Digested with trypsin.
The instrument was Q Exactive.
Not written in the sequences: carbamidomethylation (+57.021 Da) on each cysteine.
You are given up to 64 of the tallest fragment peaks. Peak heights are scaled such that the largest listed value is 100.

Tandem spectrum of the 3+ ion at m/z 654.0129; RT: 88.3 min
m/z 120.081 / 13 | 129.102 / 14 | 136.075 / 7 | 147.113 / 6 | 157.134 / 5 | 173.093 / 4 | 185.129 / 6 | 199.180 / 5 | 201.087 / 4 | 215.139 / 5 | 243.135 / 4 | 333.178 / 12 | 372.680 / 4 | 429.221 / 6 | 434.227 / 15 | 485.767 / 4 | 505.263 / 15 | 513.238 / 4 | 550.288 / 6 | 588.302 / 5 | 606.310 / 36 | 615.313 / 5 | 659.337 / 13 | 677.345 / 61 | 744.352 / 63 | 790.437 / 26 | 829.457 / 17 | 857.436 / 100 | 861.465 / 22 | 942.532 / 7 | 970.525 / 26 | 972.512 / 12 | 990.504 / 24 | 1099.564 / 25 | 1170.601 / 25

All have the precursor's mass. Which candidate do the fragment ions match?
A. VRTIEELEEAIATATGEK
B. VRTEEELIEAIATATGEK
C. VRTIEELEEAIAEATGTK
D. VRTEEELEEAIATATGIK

It's B: VRTEEELIEAIATATGEK. Matched b and y ions stand at 14 for A, 19 for B, 11 for C and 6 for D.

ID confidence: high
Peak labels:
120.081 b2-NH3^2
129.102 y1-H2O
147.113 y1
157.134 AI-CO internal
173.093 AT internal
185.129 AI internal
201.087 EA internal
215.139 EL-CO internal
243.135 EL internal
333.178 y3
372.680 b6^2
429.221 b7^2
434.227 y4
485.767 b8^2
505.263 y5
550.288 b9^2
588.302 y6-H2O
606.310 y6
615.313 b5
659.337 y7-H2O
677.345 y7
744.352 b6
790.437 y8
857.436 b7
861.465 y9
942.532 a8
970.525 b8
972.512 y10-H2O
990.504 y10
1099.564 b9
1170.601 b10